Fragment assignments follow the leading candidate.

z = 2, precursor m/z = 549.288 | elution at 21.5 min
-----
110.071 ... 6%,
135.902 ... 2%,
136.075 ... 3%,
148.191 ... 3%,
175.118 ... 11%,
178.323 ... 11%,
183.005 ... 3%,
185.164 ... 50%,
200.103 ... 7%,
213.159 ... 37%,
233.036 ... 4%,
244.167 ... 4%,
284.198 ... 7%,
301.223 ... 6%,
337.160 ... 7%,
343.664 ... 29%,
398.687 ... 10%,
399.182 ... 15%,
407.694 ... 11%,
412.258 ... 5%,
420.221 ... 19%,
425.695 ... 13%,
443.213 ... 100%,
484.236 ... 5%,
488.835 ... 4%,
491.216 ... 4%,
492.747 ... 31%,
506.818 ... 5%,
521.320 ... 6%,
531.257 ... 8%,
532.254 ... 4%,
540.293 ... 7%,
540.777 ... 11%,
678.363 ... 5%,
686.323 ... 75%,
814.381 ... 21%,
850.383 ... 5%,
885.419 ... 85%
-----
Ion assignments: Imm-H 110.071 | y(1) 175.118 | a(2) 185.164 | internal AQ 200.103 | b(2) 213.159 | b(3) 284.198 | internal AQH 337.160 | y(6)^2 343.664 | y(7)-H2O^2 398.687 | y(7)-NH3^2 399.182 | y(7)^2 407.694 | b(4) 412.258 | y(4) 420.221 | y(8)^2 443.213 | y(9)-NH3^2 484.236 | y(9)^2 492.747 | y(5)-H2O 531.257 | p-NH3^2 540.777 | b(6) 678.363 | y(6) 686.323 | y(7) 814.381 | y(8) 885.419
Top hit: LVAQHESSAR
Match probability: 99%
Monoisotopic mass: 1096.5625 Da; Intensity explained: 87%; Backbone bonds with an ion: 6 of 9; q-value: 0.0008; Precursor neutral mass: 1096.561 Da; Order not fixed by the main ion series: H5-E6, S7-A9

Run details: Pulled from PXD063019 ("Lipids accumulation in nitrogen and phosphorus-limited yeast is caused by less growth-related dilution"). Species listed for the study: Yarrowia lipolytica and Rhodotorula toruloides. Sample conditions: strain: IFO0880; material: cells; method: label-free data-dependent acquisition, Orbitrap Fusion Lumos. The sample was digested using trypsin. Fragmentation: HCD.